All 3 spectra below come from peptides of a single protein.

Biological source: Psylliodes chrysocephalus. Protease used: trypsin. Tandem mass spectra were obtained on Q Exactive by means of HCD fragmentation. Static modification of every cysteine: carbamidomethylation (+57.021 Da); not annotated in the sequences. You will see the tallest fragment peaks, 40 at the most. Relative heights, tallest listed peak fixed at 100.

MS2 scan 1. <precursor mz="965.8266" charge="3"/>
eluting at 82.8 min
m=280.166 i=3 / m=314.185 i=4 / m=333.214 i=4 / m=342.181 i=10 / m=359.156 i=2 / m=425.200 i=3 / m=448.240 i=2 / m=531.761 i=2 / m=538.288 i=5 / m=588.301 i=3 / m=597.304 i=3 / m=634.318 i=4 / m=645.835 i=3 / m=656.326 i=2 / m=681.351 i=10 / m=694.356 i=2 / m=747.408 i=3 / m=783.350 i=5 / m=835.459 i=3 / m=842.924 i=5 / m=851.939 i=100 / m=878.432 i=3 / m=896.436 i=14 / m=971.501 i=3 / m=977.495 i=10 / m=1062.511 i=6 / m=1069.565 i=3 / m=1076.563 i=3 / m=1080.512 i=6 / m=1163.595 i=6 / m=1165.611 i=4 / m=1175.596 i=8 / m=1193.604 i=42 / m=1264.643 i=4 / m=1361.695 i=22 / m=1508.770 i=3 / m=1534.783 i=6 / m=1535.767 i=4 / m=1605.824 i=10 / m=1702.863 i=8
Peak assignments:
333.214: y3
342.181: internal PPF
359.156: b3
425.200: internal PPTE
448.240: y4
531.761: b10-18(2+)
538.288: internal PPTEL
588.301: b11-18(2+)
597.304: b11(2+)
634.318: y5
645.835: b12(2+)
681.351: y12(2+)
694.356: b13(2+)
747.408: y6
783.350: b7
851.939: y15(2+)
878.432: b8-18
896.436: b8
977.495: y8
1062.511: b10-18
1076.563: y9
1080.512: b10
1163.595: y10
1165.611: a11
1175.596: b11-18
1193.604: b11
1264.643: y11
1361.695: y12
1508.770: y13
1534.783: b14
1605.824: y14
1702.863: y15
Possible sequences:
  KDDPPTELPSLPPFPTSVTELWDSVK (prob. 0.99)

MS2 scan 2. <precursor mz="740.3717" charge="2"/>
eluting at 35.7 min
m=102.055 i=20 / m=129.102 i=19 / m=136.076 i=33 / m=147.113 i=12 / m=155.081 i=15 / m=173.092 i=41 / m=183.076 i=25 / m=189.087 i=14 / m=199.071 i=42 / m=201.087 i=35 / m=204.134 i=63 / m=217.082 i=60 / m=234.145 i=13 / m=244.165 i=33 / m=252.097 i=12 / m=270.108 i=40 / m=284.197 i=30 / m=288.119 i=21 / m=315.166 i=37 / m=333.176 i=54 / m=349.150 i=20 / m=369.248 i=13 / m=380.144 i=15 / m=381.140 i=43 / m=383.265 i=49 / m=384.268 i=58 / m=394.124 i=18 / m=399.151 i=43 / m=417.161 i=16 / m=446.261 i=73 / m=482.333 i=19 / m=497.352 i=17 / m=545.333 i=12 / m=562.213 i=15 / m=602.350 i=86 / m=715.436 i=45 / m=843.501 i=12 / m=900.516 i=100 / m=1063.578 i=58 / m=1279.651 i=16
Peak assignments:
102.055: a1
129.102: y1-18
136.076: immonium Y
147.113: y1
173.092: a2
183.076: b2-18
189.087: internal SE-28
199.071: internal SE-18
201.087: b2
204.134: y2
217.082: internal SE
270.108: b3-18
288.119: b3
315.166: y3-18
333.176: y3
349.150: internal YGQ
380.144: internal SEY
383.265: internal IGVI
399.151: b4-18
417.161: b4
446.261: y4
545.333: y5
562.213: b5-18
602.350: y6
715.436: y7
843.501: y8
900.516: y9
1063.578: y10
1279.651: y12
Possible sequences:
  EASEYGQIGVIEGK (prob. 0.99)

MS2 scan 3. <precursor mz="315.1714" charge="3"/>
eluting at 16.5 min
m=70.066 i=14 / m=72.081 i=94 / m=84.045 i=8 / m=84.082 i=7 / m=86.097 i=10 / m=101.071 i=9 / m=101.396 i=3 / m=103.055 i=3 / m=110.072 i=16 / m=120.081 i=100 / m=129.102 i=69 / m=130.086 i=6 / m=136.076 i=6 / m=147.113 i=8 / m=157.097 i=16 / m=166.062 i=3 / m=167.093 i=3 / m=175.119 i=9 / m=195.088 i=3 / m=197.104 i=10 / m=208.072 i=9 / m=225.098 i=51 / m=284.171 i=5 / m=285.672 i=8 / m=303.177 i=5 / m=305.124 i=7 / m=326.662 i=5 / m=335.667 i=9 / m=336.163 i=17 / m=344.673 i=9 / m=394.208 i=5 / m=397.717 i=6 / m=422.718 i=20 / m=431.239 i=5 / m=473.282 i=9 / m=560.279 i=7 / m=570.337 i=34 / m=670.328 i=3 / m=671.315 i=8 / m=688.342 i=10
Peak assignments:
72.081: immonium V
84.045: immonium E-18
84.082: immonium K-17
101.071: immonium Q
110.072: immonium H
120.081: immonium F
129.102: a2
130.086: y1-17
147.113: y1
157.097: b2
284.171: y2
335.667: y5-18(2+)
336.163: y5-17(2+)
344.673: y5(2+)
394.208: y6(2+)
422.718: y7(2+)
431.239: y3
560.279: y4
670.328: y5-18
671.315: y5-17
688.342: y5
Possible sequences:
  VGVQEFHK (prob. 0.99)

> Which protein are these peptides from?
MICOS complex subunit (PSYICH_LOCUS14930, A0A9P0GNQ3).

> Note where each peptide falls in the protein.
VGVQEFHK (91-98), EASEYGQIGVIEGK (161-174), KDDPPTELPSLPPFPTSVTELWDSVK (189-214).

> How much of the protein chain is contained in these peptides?
Coverage = 48/243 residues = 20%.